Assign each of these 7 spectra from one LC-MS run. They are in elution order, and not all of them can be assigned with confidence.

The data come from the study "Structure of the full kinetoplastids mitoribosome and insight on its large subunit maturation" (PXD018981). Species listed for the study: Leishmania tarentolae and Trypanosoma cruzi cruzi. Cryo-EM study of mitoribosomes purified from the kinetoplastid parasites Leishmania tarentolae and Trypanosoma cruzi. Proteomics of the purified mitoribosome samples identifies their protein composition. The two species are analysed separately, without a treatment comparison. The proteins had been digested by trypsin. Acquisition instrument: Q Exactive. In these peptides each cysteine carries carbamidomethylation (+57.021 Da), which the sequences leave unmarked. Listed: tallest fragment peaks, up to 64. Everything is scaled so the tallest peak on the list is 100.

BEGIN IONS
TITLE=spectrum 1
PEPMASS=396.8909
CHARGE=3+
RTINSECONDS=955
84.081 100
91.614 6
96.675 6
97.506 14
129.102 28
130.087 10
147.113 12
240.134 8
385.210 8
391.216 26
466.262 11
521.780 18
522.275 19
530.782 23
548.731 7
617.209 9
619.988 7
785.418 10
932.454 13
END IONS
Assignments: {"y1 +K": 147.11, "y9": 932.45, "y10^2+ +K": 530.78, "b2^2+ +KK": 129.10, "b10^2+": 521.78, "y1-NH3": 130.09, "y10-NH3^2+": 522.28, "prec-NH3^3+": 391.22, "immonium K-NH3": 84.08}
Sequences that fit:
  KKADGTEVNVK (likely)

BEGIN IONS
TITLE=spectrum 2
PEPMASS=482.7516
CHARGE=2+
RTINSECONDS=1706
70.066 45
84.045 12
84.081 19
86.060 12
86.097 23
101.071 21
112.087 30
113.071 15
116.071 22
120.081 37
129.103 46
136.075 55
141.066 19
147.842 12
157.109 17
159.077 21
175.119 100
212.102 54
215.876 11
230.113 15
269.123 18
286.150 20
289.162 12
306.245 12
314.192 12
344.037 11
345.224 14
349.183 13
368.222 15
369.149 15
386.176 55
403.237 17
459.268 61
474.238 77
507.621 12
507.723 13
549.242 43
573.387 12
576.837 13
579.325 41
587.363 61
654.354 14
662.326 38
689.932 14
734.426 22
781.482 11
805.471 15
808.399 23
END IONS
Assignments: {"y1 +R": 175.12, "y4 +YIQ": 579.33, "y6 +ND": 808.40, "b3 +RND": 386.18, "b4 +Y": 549.24, "b5 +I": 662.33, "y1-H2O": 157.11, "y2-NH3": 286.15, "b3-NH3": 369.15, "prec-NH3^2+": 474.24, "immonium Q-NH3": 84.05, "immonium L/I": 86.10, "immonium Q": 101.07, "immonium R-NH3": 112.09, "immonium Y": 136.08}
Sequences that fit:
  RNDYIQR (likely)

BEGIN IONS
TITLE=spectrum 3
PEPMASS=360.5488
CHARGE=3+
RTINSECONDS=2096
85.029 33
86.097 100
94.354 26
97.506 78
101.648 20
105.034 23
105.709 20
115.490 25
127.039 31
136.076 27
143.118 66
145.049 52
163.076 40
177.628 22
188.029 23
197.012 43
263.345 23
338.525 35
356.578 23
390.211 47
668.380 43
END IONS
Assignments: none
Sequences that fit: unassigned

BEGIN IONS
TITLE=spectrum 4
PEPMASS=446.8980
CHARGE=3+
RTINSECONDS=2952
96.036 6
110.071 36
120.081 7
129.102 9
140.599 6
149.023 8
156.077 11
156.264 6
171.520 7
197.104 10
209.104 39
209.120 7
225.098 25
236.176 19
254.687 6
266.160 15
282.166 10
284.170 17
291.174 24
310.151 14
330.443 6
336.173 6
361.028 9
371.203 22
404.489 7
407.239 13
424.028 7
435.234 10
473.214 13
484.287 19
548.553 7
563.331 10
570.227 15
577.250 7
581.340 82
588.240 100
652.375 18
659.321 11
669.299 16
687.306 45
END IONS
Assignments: none
Sequences that fit: no reliable match

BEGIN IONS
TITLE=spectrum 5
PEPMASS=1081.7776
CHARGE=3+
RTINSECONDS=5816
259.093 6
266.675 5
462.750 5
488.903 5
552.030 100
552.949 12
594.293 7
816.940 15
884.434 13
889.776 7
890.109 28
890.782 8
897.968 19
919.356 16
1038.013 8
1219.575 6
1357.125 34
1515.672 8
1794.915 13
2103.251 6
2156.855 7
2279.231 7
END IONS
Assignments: none
Sequences that fit: no peptide assigned

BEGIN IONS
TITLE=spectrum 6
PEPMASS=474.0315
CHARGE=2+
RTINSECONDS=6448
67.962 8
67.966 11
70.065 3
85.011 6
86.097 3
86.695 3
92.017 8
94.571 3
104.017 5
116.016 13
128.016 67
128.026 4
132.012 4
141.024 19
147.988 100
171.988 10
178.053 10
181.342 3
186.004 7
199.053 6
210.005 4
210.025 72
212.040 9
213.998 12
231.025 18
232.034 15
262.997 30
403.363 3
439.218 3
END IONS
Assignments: none
Sequences that fit: no confident match

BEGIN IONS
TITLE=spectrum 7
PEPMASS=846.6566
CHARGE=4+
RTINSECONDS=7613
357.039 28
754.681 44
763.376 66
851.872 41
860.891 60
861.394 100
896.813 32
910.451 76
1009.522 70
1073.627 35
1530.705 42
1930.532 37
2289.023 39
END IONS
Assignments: {"y6": 763.38, "y7 +F": 910.45, "y8 +V": 1009.52, "b15^2+": 860.89, "b20^3+": 754.68, "b15^2+ 13C": 861.39}
Sequences that fit:
  ERSWETKTVGEESSNPVCNALVFPYCVPK (possible)